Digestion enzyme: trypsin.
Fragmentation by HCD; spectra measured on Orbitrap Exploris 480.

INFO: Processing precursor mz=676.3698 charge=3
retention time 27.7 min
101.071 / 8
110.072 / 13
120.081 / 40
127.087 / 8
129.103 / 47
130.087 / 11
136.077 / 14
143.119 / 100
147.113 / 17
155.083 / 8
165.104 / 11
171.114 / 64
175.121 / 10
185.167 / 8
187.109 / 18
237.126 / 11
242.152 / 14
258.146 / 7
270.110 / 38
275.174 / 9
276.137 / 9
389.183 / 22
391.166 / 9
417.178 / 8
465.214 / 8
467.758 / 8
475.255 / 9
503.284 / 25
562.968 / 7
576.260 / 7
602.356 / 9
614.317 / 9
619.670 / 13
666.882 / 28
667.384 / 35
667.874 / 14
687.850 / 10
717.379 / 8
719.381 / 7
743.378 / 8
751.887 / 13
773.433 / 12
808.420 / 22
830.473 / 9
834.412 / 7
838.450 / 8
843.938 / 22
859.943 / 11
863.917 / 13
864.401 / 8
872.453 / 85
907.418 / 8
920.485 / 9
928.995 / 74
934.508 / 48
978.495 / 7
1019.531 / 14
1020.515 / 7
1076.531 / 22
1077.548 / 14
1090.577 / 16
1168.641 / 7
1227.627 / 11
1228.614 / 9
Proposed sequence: AVLGALQFHAGKDMLAEQK
Est. probability: 0.99
Elemental formula: C90H147N25O26S
Intensity explained: 57%
Neutral mass: 2026.088 Da
Peak labels:
mz,ion
143.119,a2
872.453,y16(2+)
928.995,y17(2+)
171.114,b2
129.103,y1-H2O
120.081,imm F
843.938,y15(2+)
808.420,y14(2+)
147.113,y1
1090.577,y10
242.152,internal LQ
1019.531,y9
110.072,imm H
619.670,y17(3+)
751.887,y13(2+)
130.087,y1-NH3
1227.627,y11
687.850,y12(2+)
276.137,internal QF
475.255,y4
275.174,y2
614.317,y11(2+)
920.485,y17-NH3(2+)
101.071,imm Q
743.378,y13-NH3(2+)
834.412,y7
258.146,y2-NH3
719.381,y6